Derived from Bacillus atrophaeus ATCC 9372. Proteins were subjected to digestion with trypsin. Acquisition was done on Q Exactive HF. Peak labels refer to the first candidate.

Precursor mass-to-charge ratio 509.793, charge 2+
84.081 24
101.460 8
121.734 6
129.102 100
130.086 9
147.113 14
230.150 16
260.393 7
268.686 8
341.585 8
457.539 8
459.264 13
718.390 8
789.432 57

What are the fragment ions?
84.081 -> immonium K-NH3, 129.102 -> y1-H2O+, 130.086 -> y1-NH3+, 147.113 -> y1+, 230.150 -> b2+, 459.264 -> y8++, 718.390 -> y6+, 789.432 -> y7+

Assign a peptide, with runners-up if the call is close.
TKAETELVK
Chance of being right: 99%
Also possible: none

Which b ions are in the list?
b2.

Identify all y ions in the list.
y1, y6, y7 and y8.

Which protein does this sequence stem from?
Septation ring formation regulator EzrA (ezrA, A0ABN3ZBP9), residues 328 to 336.

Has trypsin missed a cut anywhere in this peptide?
Yes, 1; the enzyme did not cut after K2.